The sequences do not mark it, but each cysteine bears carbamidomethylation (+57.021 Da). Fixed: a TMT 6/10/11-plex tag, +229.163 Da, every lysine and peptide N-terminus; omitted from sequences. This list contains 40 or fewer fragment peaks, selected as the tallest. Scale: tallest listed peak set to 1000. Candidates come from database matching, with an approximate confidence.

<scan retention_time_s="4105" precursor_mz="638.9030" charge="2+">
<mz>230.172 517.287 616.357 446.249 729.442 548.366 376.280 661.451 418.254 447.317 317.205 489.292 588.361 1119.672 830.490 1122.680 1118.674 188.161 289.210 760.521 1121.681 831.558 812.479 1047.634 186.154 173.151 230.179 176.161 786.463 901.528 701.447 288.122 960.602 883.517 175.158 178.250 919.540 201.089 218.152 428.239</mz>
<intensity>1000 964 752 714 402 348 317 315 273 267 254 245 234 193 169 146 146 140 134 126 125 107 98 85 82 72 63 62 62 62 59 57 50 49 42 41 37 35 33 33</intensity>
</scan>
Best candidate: SEAVLTAK
Estimated confidence: very strong, 99%
Close rivals: none found
Modifications: only the fixed ones
Monoisotopic mass: 1275.7804 Da
Backbone bonds with an ion: 7 of 7
From protein: Flagellar protein FliL (Dhaf_4144, B8FTR0)
Residues the ladder does not order: none
Interpreted peaks:
ion	m/z
int EA	201.089
intact tag	230.172
a1	289.210
b1	317.205
y1	376.280
a2	418.254
b2-H2O	428.239
b2	446.249
y2	447.317
a3	489.292
b3	517.287
y3	548.366
a4	588.361
b4	616.357
y4	661.451
a5	701.447
b5	729.442
y5	760.521
b6-H2O	812.479
b6	830.490
y6	831.558
b7-H2O	883.517
b7	901.528
y7	960.602

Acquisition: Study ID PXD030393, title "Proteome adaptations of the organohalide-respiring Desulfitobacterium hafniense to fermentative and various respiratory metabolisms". Organism: Desulfitobacterium hafniense DCB-2. Sample details: strain: DCB-2; material: cells; extract: OFF-Gel peptide fraction; fraction: 07. Digested with trypsin. Peptides were fragmented with HCD and the spectra were recorded on Orbitrap Fusion Lumos.